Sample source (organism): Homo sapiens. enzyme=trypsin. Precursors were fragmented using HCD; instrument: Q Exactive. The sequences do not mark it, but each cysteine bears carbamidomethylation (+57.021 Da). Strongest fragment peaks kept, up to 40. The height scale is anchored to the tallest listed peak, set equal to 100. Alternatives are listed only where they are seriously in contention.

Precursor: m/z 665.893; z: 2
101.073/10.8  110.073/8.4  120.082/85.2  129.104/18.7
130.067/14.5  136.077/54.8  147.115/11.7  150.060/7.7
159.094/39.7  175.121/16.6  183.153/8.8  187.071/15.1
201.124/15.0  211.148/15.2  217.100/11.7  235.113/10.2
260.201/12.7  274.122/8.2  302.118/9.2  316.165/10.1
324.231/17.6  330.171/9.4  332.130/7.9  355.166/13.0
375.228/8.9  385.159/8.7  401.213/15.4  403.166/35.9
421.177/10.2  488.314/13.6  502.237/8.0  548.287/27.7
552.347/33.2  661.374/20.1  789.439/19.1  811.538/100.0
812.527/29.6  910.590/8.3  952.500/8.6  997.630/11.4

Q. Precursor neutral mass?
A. From (m/z − 1.00728) × 2 we get 1329.771 Da.

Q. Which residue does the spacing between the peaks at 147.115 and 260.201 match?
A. The gap equals 113.086 and corresponds to leucine or isoleucine (L/I), which has a residue mass of 113.084.

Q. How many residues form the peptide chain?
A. Peptide length = 12 residues.

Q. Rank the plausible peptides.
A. ADFSVPLIIDIK (firm, 99%)

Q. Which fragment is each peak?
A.
120.082,imm F
129.104,y1-H2O
147.115,y1
183.153,internal PL-CO
187.071,b2
211.148,internal PL
260.201,y2
324.231,internal PLI
375.228,y3
403.166,b4-H2O
421.177,b4
488.314,y4
502.237,b5-H2O
552.347,internal PLIID
811.538,y7
997.630,y9

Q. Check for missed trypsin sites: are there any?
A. None.

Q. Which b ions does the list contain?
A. b2 and b4.